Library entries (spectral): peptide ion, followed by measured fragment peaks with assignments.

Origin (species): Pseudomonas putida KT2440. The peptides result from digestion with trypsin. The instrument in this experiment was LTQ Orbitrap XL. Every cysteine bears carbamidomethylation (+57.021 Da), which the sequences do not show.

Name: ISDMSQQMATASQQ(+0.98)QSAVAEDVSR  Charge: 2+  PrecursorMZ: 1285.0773
<1405.6503, 100> "y13", <1648.7706, 96> "y16", <1577.7285, 95> "y15", <676.3245, 95> "y6", <1476.6879, 72> "y14", <1779.8104, 62> "y17"
<775.3892, 23> "y7", <1061.5190, 21> "y10", <1190.5699, 21> "y11", <933.4622, 21> "y9", <476.2432, 19> "y4", <605.2878, 17> "y5"
<361.2188, 17> "y3", <846.4326, 16> "y8", <1908.8772, 16>, <1318.6213, 12> "y12", <790.3373, 10> "b7", <262.1486, 10> "y2"
<677.3405, 5>, <1907.8641, 5> "y18"
Match confidence: 90%
Also possible: ISDMSQQMATASQ(+0.98)QQSAVAEDVSR [5%]